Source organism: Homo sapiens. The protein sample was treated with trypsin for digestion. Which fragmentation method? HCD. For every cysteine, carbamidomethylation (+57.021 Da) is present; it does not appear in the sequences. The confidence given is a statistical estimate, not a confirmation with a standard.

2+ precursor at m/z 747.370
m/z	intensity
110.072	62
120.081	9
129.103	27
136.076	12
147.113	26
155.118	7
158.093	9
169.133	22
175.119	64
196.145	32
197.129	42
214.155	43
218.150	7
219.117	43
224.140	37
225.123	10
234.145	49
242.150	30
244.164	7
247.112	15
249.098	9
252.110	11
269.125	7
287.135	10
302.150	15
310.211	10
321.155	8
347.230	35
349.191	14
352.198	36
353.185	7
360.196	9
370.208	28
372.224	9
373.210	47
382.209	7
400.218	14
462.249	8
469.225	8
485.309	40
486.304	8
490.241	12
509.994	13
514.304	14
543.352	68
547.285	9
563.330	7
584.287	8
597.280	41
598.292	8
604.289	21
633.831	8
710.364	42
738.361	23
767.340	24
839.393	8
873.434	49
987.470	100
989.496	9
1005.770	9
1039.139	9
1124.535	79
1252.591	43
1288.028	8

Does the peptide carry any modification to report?
No.

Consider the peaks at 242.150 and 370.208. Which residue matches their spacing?
The gap is 128.058, which matches glutamine (Q), residue mass 128.059.

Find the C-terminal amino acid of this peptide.
The residue is arginine (R).

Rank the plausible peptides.
QLQHNYIQMYR
Confidence in the match: 99%
Could also be: none in contention

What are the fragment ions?
- 110.07: imm(H)
- 136.08: imm(Y)
- 158.09: y(1)-NH3+
- 175.12: y(1)+
- 214.16: a(2)+
- 224.14: b(2)-H2O+
- 225.12: b(2)-NH3+
- 242.15: b(2)+
- 252.11: HN internal
- 302.15: b(5)-H2O++
- 321.16: y(2)-NH3+
- 352.20: b(3)-H2O+
- 353.19: b(3)-NH3+
- 370.21: b(3)+
- 469.23: y(3)+
- 490.24: b(4)-NH3+
- 597.28: y(4)+
- 604.29: b(5)-NH3+
- 710.36: y(5)+
- 738.36: p-H2O++
- 767.34: b(6)-NH3+
- 873.43: y(6)+
- 987.47: y(7)+
- 1124.54: y(8)+
- 1252.59: y(9)+

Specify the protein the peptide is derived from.
Leucine zipper putative tumor suppressor 2 (LZTS2, Q9BRK4), residues 616 to 626.

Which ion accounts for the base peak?
m/z 987.470 represents y(7)+, namely the last 7 residues (NYIQMYR), charge 1+.

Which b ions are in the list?
b2 and b3.

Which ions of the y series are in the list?
y1, y3, y4, y5, y6, y7, y8 and y9.